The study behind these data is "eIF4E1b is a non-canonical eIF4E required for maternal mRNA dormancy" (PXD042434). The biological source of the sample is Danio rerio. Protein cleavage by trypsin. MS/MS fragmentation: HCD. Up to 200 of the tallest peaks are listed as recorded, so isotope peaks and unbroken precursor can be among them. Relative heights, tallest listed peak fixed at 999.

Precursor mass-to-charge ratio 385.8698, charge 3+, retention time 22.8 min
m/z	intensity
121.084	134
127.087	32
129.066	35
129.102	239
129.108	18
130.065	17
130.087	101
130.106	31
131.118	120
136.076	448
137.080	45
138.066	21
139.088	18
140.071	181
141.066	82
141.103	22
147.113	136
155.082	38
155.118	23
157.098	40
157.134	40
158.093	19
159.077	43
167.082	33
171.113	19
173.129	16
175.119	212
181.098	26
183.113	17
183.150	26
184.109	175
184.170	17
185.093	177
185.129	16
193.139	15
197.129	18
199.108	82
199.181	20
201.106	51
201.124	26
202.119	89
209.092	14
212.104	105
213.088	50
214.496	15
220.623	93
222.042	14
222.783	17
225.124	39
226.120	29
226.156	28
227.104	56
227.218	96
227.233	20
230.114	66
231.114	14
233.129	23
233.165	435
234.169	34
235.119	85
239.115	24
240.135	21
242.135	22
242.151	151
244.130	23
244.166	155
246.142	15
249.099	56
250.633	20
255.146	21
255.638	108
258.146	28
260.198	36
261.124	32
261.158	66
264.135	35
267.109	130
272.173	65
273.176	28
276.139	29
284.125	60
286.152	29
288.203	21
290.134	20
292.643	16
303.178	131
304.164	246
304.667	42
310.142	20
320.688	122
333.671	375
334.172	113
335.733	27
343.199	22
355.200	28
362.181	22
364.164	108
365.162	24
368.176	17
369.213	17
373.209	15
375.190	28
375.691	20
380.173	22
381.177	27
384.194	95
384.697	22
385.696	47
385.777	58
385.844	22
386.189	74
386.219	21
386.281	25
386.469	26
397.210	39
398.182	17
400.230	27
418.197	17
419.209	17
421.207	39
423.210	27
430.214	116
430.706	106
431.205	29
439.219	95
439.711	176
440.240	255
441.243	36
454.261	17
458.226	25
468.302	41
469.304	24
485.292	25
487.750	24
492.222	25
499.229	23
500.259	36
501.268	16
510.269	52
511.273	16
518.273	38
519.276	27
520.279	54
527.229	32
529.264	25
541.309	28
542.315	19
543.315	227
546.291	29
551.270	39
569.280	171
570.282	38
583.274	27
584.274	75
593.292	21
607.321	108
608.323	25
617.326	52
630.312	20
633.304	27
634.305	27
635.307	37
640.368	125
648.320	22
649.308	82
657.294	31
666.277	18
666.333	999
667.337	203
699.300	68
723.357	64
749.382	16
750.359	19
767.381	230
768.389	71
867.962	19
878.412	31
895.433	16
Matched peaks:
- y1 +R, 175.119
- y2 +Q, 303.178
- y3 +H, 440.240
- y3^2, 220.623
- y4 +E, 569.280
- y5 +P, 666.333
- y5^2, 333.671
- y6 +T, 767.381
- y6^2, 384.194
- y7 +Q, 895.433
- b2 +FL, 261.158
- y1-17, 158.093
- y2-17, 286.152
- y3-17, 423.210
- y4-18, 551.270
- y4-18^2, 276.139
- y5-18, 648.320
- y5-17, 649.308
- y6-17, 750.359
- y6-18^2, 375.190
- y7-17, 878.412
- y7-18^2, 439.219
- y7-17^2, 439.711
- a2, 233.165
- int(LQT), 343.199
- int(PEH), 364.164
- int(PEHQ), 492.222
- a2 13C, 234.169
- y5^2 13C, 334.172
- y6-18^2 13C, 375.691
- y6^2 13C, 384.697
- y3 13C, 441.243
- y4 13C, 570.282
- y5 13C, 667.337
- y6 13C, 768.389
Putative IDs: {"FLQTPEHQR": 0.99}
Elemental formula: C51H78N16O15
Monoisotopic mass: 1154.5833 Da
Precursor mass error: +3.7 ppm
Bond coverage: 7 of 8
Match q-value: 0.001
Protein match: Protein PAT1 homolog 1 (patl1, A2RRV3)
Organism: Danio rerio
Neutral mass: 1154.588 Da
Residues whose order the peaks leave open: F1-L2